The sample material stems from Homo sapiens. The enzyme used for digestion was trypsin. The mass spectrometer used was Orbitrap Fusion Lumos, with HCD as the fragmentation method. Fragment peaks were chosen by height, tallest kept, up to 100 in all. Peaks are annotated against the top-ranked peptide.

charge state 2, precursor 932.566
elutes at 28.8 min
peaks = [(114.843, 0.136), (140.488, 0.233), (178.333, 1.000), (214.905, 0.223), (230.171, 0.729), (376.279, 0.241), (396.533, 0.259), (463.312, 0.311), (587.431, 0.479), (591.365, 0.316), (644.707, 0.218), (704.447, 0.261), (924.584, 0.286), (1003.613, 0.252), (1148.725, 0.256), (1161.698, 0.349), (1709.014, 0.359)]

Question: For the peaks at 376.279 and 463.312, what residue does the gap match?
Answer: A gap of 87.033 fits serine (S), residue mass 87.032.

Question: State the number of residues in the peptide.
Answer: It has 10 residues.

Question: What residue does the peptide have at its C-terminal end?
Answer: Lysine (K)

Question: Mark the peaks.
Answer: 376.279 is y1 | 463.312 is y2 | 591.365 is y3 | 704.447 is y4 | 587.431 is b1 | 230.171 is cleaved tag

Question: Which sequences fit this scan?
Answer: [TMT6plex]-K[TMT6plex]VSYSHIQSK[TMT6plex]
Match confidence: very high

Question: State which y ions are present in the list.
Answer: y1, y2, y3 and y4.

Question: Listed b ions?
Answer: b1.

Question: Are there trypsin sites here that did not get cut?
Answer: No cut occurred after K1, so the count is 1.

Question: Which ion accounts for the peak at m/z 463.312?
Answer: m/z 463.312 is due to y2, that is, the last 2 residues (SK), charge 1+.